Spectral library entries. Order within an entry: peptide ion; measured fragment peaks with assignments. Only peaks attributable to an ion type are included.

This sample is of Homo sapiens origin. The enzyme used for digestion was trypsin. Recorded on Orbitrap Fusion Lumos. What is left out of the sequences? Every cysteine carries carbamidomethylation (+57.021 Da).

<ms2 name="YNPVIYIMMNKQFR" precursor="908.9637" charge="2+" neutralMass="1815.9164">
<masses>1539.810 1443.766 1442.762 1343.694 1326.670 1230.609 1213.582 1067.548 1050.522 954.463 937.446 827.435 823.423 770.411 750.380 733.352 722.383 692.386 672.351 587.320 578.339 570.292 534.275 474.235 473.276 457.209 450.245 446.240 424.255 375.166 347.169 322.186 311.171 310.212 278.113 277.153 261.087 250.118 249.159 197.128 175.118 169.133</masses>
<heights>228 96 87 551 36 1000 60 417 24 483 57 30 207 272 45 32 25 104 92 78 55 112 21 181 139 71 65 159 51 127 22 33 90 210 448 38 56 28 57 346 65 337</heights>
<ann>"y12" "y11 iso1" "y11" "y10" "y10-NH3" "y9" "y9-NH3" "y8" "y8-NH3" "y7" "y7-NH3" "y13^2" "y6" "y12^2" "b6" "b6-NH3" "a6" "y5" "y10^2" "b5" "y4" "b5-NH3" "y8^2" "b4" "int PVIY" "b4-NH3" "y3" "a4" "int NPVI" "b3" "a3" "y2" "int NPV" "int PVI" "b2" "int IY" "b2-NH3" "a2" "int IY-CO" "int PV" "y1" "int PV-CO"</ann>
</ms2>
How sure: 0.99

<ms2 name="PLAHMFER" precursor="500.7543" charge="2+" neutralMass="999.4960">
<masses>903.449 790.365 773.335 719.328 582.269 565.248 452.228 451.229 419.240 395.686 391.244 360.167 340.142 287.134 282.180 211.143 209.103 185.128 183.148 181.107 175.118 157.133 120.080 110.071</masses>
<heights>365 1000 42 520 581 33 224 194 51 324 56 454 70 66 143 390 159 106 773 61 237 176 290 233</heights>
<ann>"y7" "y6" "y6-NH3" "y5" "y4" "y4-NH3" "y7^2" "y3" "b4" "y6^2" "a4" "y5^2" "int AHM" "y2-NH3" "b3" "b2" "int AH" "int LA" "a2" "int AH-CO" "y1" "int LA-CO" "imm. F" "imm. H"</ann>
</ms2>
How sure: 0.99

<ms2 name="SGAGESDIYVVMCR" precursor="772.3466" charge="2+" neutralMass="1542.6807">
<masses>1328.592 1271.578 1142.532 1055.497 940.469 827.386 664.328 565.262 466.193 216.098 145.060 136.074</masses>
<heights>296 245 875 492 331 1000 348 385 291 187 164 212</heights>
<ann>"y11" "y10" "y9" "y8" "y7" "y6" "y5" "y4" "y3" "b3" "b2" "imm. Y"</ann>
</ms2>
How sure: 0.99

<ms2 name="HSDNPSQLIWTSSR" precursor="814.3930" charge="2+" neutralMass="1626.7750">
<masses>1490.719 1403.685 1288.664 1174.619 992.479 990.534 862.472 805.387 749.395 636.312 454.169 450.233 340.123 322.114 225.098 175.119</masses>
<heights>686 485 541 1000 132 177 263 473 273 362 442 159 220 138 660 180</heights>
<ann>"y13" "y12" "y11" "y10" "b9" "y8" "y7" "precursor-H2O^2" "y6" "y5" "b4" "y4" "b3" "b3-H2O" "b2" "y1"</ann>
</ms2>
How sure: 0.99